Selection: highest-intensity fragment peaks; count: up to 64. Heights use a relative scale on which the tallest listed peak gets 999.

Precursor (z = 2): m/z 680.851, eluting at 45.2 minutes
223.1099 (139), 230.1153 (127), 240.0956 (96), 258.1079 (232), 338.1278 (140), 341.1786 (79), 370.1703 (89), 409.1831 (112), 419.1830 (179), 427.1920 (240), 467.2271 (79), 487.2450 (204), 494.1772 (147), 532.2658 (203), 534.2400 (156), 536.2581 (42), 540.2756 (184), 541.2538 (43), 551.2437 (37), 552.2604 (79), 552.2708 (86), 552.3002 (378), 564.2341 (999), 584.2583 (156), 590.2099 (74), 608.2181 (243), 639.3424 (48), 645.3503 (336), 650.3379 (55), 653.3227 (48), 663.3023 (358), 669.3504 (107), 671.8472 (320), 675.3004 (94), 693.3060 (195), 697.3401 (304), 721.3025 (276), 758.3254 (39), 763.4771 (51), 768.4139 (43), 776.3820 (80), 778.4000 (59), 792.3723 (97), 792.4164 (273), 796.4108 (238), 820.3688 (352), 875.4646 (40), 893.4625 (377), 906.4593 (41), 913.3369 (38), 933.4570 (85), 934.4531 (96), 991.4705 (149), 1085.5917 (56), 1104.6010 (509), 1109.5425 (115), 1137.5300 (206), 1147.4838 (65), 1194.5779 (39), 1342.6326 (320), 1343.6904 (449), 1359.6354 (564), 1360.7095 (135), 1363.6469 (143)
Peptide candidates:
1. QEPITFLLEDR (high)
Modifications: none
Molecular formula: C61H97N15O20
Calculated monoisotopic mass: 1359.7034 Da
Intensity explained: 24%
Bond coverage: 6 of 10
From protein: Laccase BP76 (A0A0S3AND7)
Location: 245-255
Specificity: one end was not made by the enzyme
Residues the ladder does not order: Q1-E2, P3-I4, E9-R11
Assigned peaks: b2-H2O 240.10, b2 258.11, b3-NH3 338.13, y3 419.18, y4 532.27, b5-NH3 552.26, y9++ 552.30, y5 645.35, precursor-H2O++ 671.85, y6 792.42, y7 893.46, y9-H2O 1085.59

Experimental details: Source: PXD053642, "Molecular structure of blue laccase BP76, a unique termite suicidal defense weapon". organism=Neocapritermes taracua. Sample conditions: material: purified blue laccase BP76 protein; extract: LysC and trypsin digest. The protein sample was treated with trypsin for digestion. Tandem mass spectra were obtained on timsTOF SCP.